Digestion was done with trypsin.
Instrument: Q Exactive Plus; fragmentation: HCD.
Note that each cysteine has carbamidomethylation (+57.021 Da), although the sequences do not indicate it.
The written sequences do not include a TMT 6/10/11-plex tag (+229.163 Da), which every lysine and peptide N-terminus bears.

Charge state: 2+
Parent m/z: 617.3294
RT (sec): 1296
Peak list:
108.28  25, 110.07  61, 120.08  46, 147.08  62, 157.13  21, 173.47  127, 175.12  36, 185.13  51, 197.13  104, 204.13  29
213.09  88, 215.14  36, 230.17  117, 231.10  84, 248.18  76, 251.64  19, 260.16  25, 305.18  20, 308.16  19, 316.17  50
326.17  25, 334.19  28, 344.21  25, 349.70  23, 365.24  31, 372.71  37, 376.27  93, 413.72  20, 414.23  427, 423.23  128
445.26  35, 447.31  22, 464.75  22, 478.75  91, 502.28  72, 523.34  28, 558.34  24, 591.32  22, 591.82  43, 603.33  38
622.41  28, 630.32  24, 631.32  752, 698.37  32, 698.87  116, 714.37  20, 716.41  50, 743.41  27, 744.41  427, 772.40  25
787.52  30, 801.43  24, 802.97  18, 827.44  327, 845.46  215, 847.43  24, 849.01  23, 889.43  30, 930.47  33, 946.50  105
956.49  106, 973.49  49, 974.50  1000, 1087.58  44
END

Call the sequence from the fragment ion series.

Taking the precursor at m/z 617.3294 with its charge of 2+, we get a neutral mass of 1232.644 Da.

y ladder, read from the C-terminal end, beginning with water plus a proton (19.018):
y ion 147.08: +128.06 = a mass that would fit Q, or A + G
y ion 260.16: +113.08 = L/I
y ion 603.33: +343.17 = unidentified residues
What remains between the final y ion and the whole peptide (MH+)? 630.32 = unidentified residues

b series, N-terminal residue first, counted from a proton (1.007):
b1 344.21: +343.20 = N with the terminal +229.16
b2 445.26: +101.05 = T
b3 502.28: +57.02 = G
b4 631.32: +129.04 = E
b5 744.41: +113.09 = L/I
b6 845.46: +101.05 = T
b7 974.50: +129.04 = E
b8 1087.58: +113.08 = L/I
Difference between MH+ less water and the last b ion: 128.06 = a mass that would fit Q, or A + G

Result: NTGELTEL{128.06}, incomplete where a mass is shown. Read L as L or I.

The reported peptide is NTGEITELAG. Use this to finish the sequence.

- AG: calculated 128.059, observed 128.06
Whole peptide: calculated 1232.645 Da, measured 1232.644.

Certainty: 99%
Fragment assignments: 974.50 = b7, 631.32 = b4, 744.41 = b5, 827.44 = b6-18, 845.46 = b6, 230.17 = tag ion, 956.49 = b7-18, 946.50 = a7, 197.13 = internal-IT-18, 213.09 = internal-TE-18, 231.10 = internal-TE, 502.28 = b3, 147.08 = y2, 185.13 = internal-LA, 716.41 = a5, 1087.58 = b8, 603.33 = y6, 215.14 = internal-IT, 445.26 = b2, 260.16 = y3, 344.21 = b1, 157.13 = internal-LA-28, 714.37 = y7-18